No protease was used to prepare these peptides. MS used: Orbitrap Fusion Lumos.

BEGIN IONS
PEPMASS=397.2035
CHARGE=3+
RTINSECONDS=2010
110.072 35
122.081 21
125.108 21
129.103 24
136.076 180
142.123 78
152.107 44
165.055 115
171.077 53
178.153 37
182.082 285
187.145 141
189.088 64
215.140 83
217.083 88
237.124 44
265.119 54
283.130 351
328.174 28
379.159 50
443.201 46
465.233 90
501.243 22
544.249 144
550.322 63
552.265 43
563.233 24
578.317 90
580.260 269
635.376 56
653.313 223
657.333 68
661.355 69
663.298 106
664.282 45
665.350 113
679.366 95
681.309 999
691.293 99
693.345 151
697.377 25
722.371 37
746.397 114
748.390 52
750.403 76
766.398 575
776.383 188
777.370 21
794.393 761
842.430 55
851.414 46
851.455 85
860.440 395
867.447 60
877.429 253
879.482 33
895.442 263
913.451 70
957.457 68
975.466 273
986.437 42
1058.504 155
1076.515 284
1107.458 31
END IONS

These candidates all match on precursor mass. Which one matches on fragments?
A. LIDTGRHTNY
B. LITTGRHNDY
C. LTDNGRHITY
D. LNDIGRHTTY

Choice C (LTDNGRHITY). Per candidate, the matched b and y ions number 2 for A, 2 for B, 9 for C and 3 for D.

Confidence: high, 95%
Peak assignments:
- 794.393: b7
- 766.398: a7
- 860.440: y7
- 283.130: y2
- 182.082: y1
- 1076.515: y9
- 975.466: y8
- 776.383: b7-H2O
- 136.076: imm(Y)
- 1058.504: y9-H2O
- 187.145: a2
- 746.397: y6
- 465.233: int(NGRH)
- 217.083: int(TD)
- 215.140: b2
- 657.333: b6
- 957.457: y8-H2O
- 189.088: int(TD-CO)
- 842.430: y7-H2O
- 265.119: y2-H2O
- 443.201: int(DNGR)
- 110.072: imm(H)
- 328.174: int(NGR)
- 777.370: b7-NH3